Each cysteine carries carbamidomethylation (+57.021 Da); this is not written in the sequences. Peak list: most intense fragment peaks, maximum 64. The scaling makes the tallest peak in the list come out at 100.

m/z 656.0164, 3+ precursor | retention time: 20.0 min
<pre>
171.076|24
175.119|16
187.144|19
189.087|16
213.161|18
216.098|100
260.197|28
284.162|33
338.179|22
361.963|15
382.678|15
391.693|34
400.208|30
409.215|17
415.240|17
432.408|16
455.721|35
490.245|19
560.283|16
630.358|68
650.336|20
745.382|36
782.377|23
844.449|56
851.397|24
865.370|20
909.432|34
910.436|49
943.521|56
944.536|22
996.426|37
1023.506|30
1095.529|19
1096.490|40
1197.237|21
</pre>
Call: TVHASTANQLVVDGPSKGGK, probable, 90%
Modifications: none; Elemental formula: C83H140N26O29; Theoretical neutral mass: 1965.0280 Da; Matched intensity: 44%; Cleavages seen: 8 of 19; Neutral mass: 1965.027 Da
Ions assigned: 171.076: internal-ST-H2O; 189.087: internal-ST; 338.179: b3; 391.693: b8^2; 409.215: b4; 455.721: b9^2; 630.358: y7; 650.336: precursor-NH3^3; 745.382: y8; 782.377: b8; 844.449: y9; 910.436: b9; 943.521: y10

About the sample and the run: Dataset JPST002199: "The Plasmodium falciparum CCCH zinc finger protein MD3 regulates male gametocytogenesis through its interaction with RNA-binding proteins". Cleaved with trypsin. Fragmentation was carried out by HCD.